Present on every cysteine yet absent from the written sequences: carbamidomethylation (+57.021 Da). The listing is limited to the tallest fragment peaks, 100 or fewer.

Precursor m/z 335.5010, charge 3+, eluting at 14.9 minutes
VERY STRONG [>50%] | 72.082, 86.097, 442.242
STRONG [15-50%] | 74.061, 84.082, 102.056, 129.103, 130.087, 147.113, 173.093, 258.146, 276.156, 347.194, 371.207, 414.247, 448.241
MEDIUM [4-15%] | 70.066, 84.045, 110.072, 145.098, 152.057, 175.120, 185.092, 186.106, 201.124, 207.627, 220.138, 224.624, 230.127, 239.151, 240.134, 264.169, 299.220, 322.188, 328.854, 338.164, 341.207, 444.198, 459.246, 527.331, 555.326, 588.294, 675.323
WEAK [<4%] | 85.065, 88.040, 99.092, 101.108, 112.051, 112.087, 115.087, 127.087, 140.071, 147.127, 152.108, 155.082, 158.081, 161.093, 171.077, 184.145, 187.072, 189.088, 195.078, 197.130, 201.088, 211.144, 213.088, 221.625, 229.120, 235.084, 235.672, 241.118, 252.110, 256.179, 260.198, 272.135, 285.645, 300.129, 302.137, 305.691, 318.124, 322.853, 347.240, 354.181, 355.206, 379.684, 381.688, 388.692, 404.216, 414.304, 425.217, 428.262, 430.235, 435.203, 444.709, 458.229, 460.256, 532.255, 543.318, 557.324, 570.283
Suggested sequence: VETSEHFR
Match probability: 90%
Molecular formula: C43H65N13O15 | Theoretical neutral mass: 1003.4723 Da | Share of listed intensity explained: 21% | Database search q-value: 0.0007 | From protein: Lamina-associated polypeptide 2, isoforms beta/gamma (TMPO, P42167) | Organism: Homo sapiens | Measured neutral mass: 1003.481 Da
Fragment assignments: 175.120 is y1 +R | 322.188 is y2 +F | 459.246 is y3 +H | 230.127 is y3^2 | 588.294 is y4 +E | 675.323 is y5 +S | 338.164 is y5^2 | 388.692 is y6^2 +T | 229.120 is b2 +VE | 570.283 is y4-H2O | 285.645 is y4-H2O^2 | 379.684 is y6-H2O^2 | 444.198 is y7-H2O^2 | 201.124 is a2 | 72.082 is imm V | 74.061 is imm T | 84.045 is imm E-H2O | 102.056 is imm E | 110.072 is imm H | 112.087 is imm R-NH3
Probably mixed in: VRDALTAEK, charge 3, m/z 334.86; its peaks: 147.113 is y1 | 256.179 is b2 | 276.156 is y2 | 347.194 is y3 | 371.207 is b3 | 442.242 is b4 | 448.241 is y4 | 555.326 is b5

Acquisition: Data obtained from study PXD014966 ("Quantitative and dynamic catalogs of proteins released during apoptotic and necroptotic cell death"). Material from Homo sapiens was analysed. The sample: treatment: vehicle (DMSO); time: 7 h; method: label-free. Cleavage enzyme: trypsin. MS2 fragmentation method: HCD.